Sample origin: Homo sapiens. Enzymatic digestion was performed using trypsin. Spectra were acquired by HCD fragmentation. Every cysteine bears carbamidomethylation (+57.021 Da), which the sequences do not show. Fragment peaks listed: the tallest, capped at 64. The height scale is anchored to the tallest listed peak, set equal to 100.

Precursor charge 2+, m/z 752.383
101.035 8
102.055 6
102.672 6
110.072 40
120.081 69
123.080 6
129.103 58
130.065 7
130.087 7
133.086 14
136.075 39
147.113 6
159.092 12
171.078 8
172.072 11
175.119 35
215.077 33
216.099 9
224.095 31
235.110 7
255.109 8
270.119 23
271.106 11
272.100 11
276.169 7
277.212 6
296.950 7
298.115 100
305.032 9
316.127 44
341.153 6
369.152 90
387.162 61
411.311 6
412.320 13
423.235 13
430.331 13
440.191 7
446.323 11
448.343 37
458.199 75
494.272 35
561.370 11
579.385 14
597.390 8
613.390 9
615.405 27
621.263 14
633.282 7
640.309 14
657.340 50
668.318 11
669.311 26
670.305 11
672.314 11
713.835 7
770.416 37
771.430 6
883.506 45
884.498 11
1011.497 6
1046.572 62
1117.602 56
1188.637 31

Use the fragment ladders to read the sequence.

The 2+ precursor at m/z 752.383 corresponds to a neutral mass of 1502.751 Da.

For the y series, read from the C-terminus and start from water plus a proton (19.018):
y1 175.119: +156.101 = R
y2 276.169: +101.050 = T
y3 423.235: +147.066 = F
y4 494.272: +71.037 = A
y5 657.340: +163.068 = Y
y6 770.416: +113.076 = L/I
y7 883.506: +113.090 = L/I
y8 1046.572: +163.066 = Y
y9 1117.602: +71.030 = A
y10 1188.637: +71.035 = A
Mass difference, last y ion to MH+: 315.12 = tentatively E + W, order unknown

With a proton (1.007) as the starting point, the b ladder from the N-terminus reads:
b1 101.035: +100.028 = G with the terminal +43.01
b2 215.077: +114.042 = N
b3 316.127: +101.050 = T
b4 387.162: +71.035 = A
b5 458.199: +71.037 = A
b6 621.263: +163.064 = Y

Match: [Carbamyl]-GNTAAYLLYAFTR, calculated mass 1502.752 Da. Caveat: nothing in these steps tells L from I.

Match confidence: 99%
Marked peaks: 101.04 (b1) | 120.08 (Imm-F) | 136.08 (Imm-Y) | 175.12 (y1) | 215.08 (b2) | 216.10 (int(NT)) | 235.11 (int(AY)) | 276.17 (y2) | 298.12 (b3-H2O) | 316.13 (b3) | 369.15 (b4-H2O) | 387.16 (b4) | 423.24 (y3) | 440.19 (b5-H2O) | 458.20 (b5) | 494.27 (y4) | 621.26 (b6) | 640.31 (y5-NH3) | 657.34 (y5) | 770.42 (y6) | 883.51 (y7) | 1046.57 (y8) | 1117.60 (y9) | 1188.64 (y10)